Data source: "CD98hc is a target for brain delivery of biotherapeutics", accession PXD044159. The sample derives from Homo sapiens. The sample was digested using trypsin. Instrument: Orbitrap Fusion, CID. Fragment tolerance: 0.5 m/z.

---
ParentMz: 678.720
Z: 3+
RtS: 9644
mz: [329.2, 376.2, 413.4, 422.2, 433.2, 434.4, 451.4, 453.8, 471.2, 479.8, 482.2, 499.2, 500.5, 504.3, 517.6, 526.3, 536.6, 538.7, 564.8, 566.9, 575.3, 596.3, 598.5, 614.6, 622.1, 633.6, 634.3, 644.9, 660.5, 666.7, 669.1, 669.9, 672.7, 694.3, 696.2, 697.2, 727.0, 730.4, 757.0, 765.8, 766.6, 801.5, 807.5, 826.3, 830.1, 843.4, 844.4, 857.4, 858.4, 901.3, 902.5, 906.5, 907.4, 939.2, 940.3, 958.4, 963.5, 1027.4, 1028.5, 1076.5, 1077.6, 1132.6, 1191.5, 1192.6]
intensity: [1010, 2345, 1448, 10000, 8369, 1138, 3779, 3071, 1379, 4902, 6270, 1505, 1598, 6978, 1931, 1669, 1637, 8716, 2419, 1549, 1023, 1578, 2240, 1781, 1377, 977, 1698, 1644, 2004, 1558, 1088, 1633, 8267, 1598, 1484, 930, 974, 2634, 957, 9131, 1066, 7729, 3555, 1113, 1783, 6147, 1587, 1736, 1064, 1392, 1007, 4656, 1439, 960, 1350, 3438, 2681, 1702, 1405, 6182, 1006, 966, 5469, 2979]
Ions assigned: y1 +K[TMT6plex] 376.2, y2 +G 433.2, y3 +A 504.3, y4 +A 575.3, y7 +PNG 843.4, y7^2 422.2, y8 +D 958.4, y8^2 479.8, y9^2 +I 536.6, y10^2 +G 564.8, y11^2 +V 614.6, b4 694.3, b5 +I 807.5, b6 +V 906.5, b7 +G 963.5, b8 +I 1076.5, b8^2 538.7, b9 +D 1191.5, b9^2 596.3, b10^2 +P 644.9, b12^2 +NG 730.4, b13^2 +A 765.8, b14^2 +A 801.5, b15^2 +G 830.1, b13-18^2 757.0, precursor-18^3 672.7, y7 iso1 844.4, b6 iso1 907.4, b8 iso1 1077.6, b9 iso1 1192.6
Candidates: {"[TMT6plex]-MSVFIVGIDPNGAAGK[TMT6plex]": "99%"}
Modifications: a TMT 6/10/11-plex tag on the N-terminus and a TMT 6/10/11-plex tag on K16; Chemical formula: C86[13C]8H154N20[15N]2O25S; Bonds covered: 11 of 15; Protein's organism: Homo sapiens; Observed mass: 2033.138 Da